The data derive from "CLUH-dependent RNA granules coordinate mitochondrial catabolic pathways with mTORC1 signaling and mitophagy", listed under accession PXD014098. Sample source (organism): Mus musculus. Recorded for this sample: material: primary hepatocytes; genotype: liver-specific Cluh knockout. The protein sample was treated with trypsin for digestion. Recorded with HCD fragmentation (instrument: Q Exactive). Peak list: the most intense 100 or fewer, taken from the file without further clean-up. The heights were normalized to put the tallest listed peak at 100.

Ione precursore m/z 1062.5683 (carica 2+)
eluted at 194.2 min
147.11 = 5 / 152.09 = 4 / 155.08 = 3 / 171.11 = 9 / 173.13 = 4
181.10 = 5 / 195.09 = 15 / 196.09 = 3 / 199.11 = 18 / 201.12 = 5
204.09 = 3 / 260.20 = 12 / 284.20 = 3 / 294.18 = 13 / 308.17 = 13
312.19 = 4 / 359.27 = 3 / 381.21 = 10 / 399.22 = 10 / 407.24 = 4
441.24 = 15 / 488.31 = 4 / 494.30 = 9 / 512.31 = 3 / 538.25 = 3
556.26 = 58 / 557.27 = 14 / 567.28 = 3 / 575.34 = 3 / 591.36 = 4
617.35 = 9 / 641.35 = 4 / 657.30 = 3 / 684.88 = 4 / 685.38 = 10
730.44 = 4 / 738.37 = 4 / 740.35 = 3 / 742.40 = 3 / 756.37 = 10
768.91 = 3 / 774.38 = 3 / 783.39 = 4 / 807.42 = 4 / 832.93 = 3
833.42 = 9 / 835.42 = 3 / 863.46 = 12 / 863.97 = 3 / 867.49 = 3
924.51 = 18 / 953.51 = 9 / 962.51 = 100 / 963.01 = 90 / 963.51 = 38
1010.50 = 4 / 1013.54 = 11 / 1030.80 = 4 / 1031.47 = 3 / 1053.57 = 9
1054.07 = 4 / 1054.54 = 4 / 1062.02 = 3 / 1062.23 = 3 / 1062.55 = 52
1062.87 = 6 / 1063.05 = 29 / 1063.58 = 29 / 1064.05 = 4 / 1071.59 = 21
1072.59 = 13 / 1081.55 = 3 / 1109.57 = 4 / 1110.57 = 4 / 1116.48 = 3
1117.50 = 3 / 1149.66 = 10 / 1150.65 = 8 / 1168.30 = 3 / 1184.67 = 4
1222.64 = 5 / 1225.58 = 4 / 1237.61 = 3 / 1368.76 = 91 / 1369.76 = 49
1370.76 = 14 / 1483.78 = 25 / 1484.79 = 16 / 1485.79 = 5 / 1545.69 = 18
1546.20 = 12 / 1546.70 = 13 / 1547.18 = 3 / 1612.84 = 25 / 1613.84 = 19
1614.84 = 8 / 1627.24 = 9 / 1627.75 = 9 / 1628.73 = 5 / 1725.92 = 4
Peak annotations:
147.11,y(1) +K
260.20,y(2) +L
359.27,y(3) +V
488.31,y(4) +E
617.35,y(5) +E
730.44,y(6) +I
867.49,y(7) +H
924.51,y(8) +G
1071.59,y(9) +F
1184.67,y(10) +I
1368.76,y(12) +PS
684.88,y(12)^2
1483.78,y(13) +D
742.40,y(13)^2
1612.84,y(14) +E
1725.92,y(15) +I
863.46,y(15)^2
962.51,y(17)^2 +PT
201.12,b(2) +VT
399.22,b(4) +PT
512.31,b(5) +I
641.35,b(6) +E
756.37,b(7) +D
1054.54,y(9)-NH3
953.51,y(17)-H2O^2
381.21,b(4)-H2O
494.30,b(5)-H2O
738.37,b(7)-H2O
835.42,b(8)-H2O
173.13,a(2)
1053.57,p-H2O^2
171.11,internal TP-CO
181.10,internal TP-H2O
195.09,internal GH
199.11,internal TP
294.18,internal PTI-H2O
308.17,internal GHI
312.19,internal PTI
441.24,internal PTIE
556.26,internal PTIED
196.09,internal GH 13C
557.27,internal PTIED 13C
963.01,y(17)^2 13C
963.51,y(17)^2 13C2
1054.07,p-H2O^2 13C
1072.59,y(9) 13C
1369.76,y(12) 13C
1370.76,y(12) 13C2
1484.79,y(13) 13C
1485.79,y(13) 13C2
1613.84,y(14) 13C
1614.84,y(14) 13C2
Peptide: VTPTIEDPSIFGHIEEVLK
Confidence: almost certain
Protein: Acyl-CoA synthetase short-chain family member 3, mitochondrial (Acss3, Q14DH7) | Protein positions: 661-679 | Protein's organism: Mus musculus | Precursor neutral mass: 2123.122 Da | Residues whose order the peaks leave open: V1-T2, P3-T4, P8-S9